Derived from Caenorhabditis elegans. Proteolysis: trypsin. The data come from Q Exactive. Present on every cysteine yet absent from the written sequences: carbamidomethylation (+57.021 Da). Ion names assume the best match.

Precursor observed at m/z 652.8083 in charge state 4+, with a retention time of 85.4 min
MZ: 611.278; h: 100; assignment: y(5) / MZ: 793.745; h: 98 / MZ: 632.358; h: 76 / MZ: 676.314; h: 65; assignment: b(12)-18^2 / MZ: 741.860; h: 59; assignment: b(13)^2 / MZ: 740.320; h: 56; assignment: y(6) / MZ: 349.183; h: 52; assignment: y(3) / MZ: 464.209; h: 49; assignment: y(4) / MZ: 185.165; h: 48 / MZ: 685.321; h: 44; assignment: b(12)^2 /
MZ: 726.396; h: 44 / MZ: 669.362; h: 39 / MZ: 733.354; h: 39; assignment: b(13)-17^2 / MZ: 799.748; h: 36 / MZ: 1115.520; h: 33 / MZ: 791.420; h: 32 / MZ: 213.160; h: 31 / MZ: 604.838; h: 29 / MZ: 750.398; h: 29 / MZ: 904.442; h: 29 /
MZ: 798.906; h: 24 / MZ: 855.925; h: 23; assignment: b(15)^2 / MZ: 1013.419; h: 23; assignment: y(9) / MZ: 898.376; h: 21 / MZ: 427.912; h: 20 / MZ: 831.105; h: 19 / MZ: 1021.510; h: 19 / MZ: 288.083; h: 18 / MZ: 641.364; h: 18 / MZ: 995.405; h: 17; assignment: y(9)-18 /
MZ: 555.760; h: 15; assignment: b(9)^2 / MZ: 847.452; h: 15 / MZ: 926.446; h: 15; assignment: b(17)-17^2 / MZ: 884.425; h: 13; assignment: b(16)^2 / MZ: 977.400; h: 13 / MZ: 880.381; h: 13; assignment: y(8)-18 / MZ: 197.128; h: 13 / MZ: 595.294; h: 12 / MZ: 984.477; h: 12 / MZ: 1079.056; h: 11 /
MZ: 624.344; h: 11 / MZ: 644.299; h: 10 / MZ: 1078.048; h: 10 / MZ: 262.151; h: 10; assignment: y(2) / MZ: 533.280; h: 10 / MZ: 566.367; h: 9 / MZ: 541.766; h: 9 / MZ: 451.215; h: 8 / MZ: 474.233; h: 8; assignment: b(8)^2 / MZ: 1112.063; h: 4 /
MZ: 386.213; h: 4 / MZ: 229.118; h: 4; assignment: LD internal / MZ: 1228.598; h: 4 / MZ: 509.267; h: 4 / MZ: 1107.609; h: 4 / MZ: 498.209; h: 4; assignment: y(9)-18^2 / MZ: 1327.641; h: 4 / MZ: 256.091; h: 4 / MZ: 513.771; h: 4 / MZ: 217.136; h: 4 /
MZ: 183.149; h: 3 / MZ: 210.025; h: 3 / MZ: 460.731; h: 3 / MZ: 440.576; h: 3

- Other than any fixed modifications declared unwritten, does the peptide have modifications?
  The answer is no.

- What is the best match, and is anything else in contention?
  1. KGDQLHMHYTGTLLDGTEFDSSR	0.99

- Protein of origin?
  peptidylprolyl isomerase (fkb-1, Q20107), residues 44 to 66.

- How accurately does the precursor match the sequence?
  The error is +0.7 ppm relative to the theoretical m/z of 652.8079.